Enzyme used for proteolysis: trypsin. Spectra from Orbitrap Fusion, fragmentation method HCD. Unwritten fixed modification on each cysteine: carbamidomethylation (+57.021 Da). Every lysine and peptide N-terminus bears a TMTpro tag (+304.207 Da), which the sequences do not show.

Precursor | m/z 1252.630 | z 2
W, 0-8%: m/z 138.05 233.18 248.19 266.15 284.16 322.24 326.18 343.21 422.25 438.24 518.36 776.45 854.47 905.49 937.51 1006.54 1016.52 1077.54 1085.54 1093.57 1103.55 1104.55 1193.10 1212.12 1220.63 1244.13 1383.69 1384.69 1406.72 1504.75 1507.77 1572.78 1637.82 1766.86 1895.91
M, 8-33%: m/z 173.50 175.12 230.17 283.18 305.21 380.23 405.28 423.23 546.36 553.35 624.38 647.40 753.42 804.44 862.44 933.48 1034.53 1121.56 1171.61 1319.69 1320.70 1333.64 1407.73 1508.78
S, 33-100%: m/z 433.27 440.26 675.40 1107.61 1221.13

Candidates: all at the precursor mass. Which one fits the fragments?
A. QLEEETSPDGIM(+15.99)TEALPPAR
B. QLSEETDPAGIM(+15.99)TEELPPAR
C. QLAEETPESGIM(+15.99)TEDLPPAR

A (QLEEETSPDGIM(+15.99)TEALPPAR).

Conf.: firm
Fragment annotation: 175.12 [y1] | 266.15 [PPA internal] | 305.21 [intact tag] | 326.18 [y3-NH3] | 343.21 [y3] | 405.28 [a1] | 422.25 [y4-H2O] | 423.23 [y4-NH3] | 433.27 [b1] | 440.26 [y4] | 518.36 [a2] | 546.36 [b2] | 553.35 [y5] | 624.38 [y6] | 647.40 [a3] | 675.40 [b3] | 753.42 [y7] | 776.45 [a4] | 804.44 [b4] | 854.47 [y8] | 905.49 [a5] | 933.48 [b5] | 937.51 [y9-CH4SO] | 1006.54 [a6] | 1016.52 [b6-H2O] | 1034.53 [b6] | 1093.57 [a7] | 1103.55 [b7-H2O] | 1104.55 [b7-H2O M+1] | 1107.61 [y11-CH4SO] | 1121.56 [b7] | 1171.61 [y11] | 1220.63 [parent-CH4SO^2] | 1319.69 [y13-CH4SO] | 1320.70 [y13-CH4SO M+1] | 1333.64 [b9] | 1383.69 [y13] | 1384.69 [y13 M+1] | 1406.72 [y14-CH4SO] | 1507.77 [y15-CH4SO] | 1508.78 [y15-CH4SO M+1]